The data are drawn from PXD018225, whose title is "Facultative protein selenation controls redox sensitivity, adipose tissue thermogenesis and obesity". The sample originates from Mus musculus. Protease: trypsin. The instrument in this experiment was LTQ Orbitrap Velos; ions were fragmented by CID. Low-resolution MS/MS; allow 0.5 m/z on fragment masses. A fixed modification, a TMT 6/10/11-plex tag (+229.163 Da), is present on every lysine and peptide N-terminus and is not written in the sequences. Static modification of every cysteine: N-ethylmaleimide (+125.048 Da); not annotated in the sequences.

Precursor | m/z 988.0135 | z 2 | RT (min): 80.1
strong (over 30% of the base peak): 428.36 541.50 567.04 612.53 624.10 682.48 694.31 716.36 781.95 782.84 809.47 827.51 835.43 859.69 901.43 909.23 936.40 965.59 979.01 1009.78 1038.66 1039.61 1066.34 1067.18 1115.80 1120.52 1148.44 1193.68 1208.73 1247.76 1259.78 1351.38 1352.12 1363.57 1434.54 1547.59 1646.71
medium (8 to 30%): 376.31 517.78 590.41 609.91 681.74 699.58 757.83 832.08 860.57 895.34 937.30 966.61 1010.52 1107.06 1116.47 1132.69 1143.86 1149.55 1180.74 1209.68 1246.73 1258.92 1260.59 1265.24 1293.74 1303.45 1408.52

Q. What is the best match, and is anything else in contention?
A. VVLASQPDLECGFSR (almost certain)

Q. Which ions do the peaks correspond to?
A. 1148.44 [y9] | 936.40 [y7] | 1434.54 [y12] | 1363.57 [y11] | 1547.59 [y13] | 979.01 [p-H2O^2] | 1646.71 [y14] | 827.51 [b6] | 809.47 [b6-H2O] | 694.31 [y5] | 682.48 [y11^2] | 428.36 [b2] | 1039.61 [b8] | 1149.55 [y9+i] | 699.58 [b5] | 937.30 [y7+i]

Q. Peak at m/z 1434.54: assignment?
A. The ion observed at m/z 1434.54 is y12. It represents the last 12 residues (ASQPDLECGFSR), charge 1+.